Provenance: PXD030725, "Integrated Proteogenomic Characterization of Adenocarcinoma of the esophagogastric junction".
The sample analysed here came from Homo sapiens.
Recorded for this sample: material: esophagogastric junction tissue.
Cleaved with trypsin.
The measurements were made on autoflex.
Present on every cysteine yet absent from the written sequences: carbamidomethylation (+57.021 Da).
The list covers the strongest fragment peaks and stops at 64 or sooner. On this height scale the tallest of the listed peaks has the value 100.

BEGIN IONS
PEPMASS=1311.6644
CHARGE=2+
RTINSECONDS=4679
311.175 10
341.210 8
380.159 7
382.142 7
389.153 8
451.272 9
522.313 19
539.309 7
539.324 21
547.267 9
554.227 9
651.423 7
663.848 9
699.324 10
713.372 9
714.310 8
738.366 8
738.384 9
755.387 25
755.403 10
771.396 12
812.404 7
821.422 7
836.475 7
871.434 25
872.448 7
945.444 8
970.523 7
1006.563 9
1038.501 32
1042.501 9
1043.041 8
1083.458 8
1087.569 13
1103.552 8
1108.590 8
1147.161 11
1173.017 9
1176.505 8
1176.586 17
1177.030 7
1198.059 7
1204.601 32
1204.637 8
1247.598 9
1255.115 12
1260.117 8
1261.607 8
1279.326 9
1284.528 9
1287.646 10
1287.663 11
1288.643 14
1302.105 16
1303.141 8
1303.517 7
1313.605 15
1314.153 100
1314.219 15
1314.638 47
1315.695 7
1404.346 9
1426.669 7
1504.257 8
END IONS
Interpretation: LTGPGLSEGPEPSISVMVTGGPWPTR
Assignment confidence: 90%
PTMs: none | Elemental formula: C116H184N30O37S | Theoretical neutral mass: 2621.3159 Da | Error: -0.6 ppm | Explained intensity: 26% | Bonds covered: 10 of 25 | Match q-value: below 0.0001 | Taxon: Homo sapiens | Neutral mass: 2621.314 Da | Order taken from the database: G3-L6, S7-E8, P10-E11, P12-I14, S15-M17, T19-G20, G21-R26
Annotation: 713.372 is y6, 871.434 is y8 +TG, 970.523 is y9 +V, 1287.646 is y12 +SVM, 1042.501 is y20^2, 1204.601 is y24^2, 1255.115 is y25^2 +T, 539.324 is b6, 755.387 is b8 +SE, 812.404 is b9 +G, 1038.501 is b11 +PE, 1303.141 is prec-17^2, 1288.643 is y12 iso1